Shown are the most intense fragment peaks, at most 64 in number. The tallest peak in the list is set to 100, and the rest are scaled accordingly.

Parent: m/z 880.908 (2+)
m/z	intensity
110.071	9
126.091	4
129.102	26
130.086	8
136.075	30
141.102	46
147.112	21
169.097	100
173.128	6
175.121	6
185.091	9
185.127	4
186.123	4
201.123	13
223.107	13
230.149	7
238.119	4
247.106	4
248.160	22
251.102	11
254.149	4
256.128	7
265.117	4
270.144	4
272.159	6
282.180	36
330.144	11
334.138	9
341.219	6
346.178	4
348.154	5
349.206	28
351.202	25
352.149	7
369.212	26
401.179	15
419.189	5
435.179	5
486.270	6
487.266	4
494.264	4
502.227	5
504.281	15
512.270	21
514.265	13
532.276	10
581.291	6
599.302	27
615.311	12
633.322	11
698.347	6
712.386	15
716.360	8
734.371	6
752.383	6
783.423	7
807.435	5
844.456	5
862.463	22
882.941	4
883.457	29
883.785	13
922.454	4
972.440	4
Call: not identified
Observed mass: 1759.801 Da

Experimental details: The sample derives from Homo sapiens. Sample details: strain: Expi293F; material: purified recombinant PBAF complex bound to acetylated nucleosome; treatment: DSS cross-linking with ADP-BeF3. The proteins underwent trypsin digestion. Acquisition details: instrument Q Exactive, fragmentation HCD.